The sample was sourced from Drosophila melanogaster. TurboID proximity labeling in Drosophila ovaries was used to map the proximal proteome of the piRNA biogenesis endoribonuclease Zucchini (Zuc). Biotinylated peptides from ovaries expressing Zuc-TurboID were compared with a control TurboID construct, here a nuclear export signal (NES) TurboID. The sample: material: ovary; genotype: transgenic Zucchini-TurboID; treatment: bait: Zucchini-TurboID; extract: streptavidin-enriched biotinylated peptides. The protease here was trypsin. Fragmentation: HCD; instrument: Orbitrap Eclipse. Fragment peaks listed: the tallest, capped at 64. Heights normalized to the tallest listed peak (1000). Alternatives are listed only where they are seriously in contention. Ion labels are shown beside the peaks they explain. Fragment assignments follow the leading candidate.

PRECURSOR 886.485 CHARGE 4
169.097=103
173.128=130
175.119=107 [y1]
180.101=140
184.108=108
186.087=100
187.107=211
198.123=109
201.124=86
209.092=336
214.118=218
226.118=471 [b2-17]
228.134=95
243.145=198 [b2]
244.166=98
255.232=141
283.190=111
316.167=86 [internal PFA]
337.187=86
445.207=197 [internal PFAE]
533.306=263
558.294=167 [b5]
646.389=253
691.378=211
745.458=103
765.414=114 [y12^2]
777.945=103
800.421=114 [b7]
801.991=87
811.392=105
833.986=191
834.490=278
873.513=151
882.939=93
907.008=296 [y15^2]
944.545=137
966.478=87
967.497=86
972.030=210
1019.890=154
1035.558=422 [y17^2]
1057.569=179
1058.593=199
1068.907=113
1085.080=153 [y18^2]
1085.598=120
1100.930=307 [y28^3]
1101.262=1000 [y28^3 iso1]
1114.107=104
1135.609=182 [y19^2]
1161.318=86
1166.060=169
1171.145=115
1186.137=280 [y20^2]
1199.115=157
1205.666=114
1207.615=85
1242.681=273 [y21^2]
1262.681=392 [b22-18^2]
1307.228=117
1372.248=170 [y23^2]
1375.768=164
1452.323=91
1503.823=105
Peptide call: NKPFAEIMKLTTVQEGIIVRC[Carbamidomethyl]IQQLNETLR, probability 0.90
Mods: carbamidomethylation on C21 | Formula: C155H264N44O46S2 | Theoretical neutral mass: 3541.9113 Da | Bond coverage: 11 of 29 | From protein: LD23303p (tst, Q9VCH8) | Protein positions: 1129-1158 | Taxon: Drosophila melanogaster | Measured neutral mass: 3541.911 Da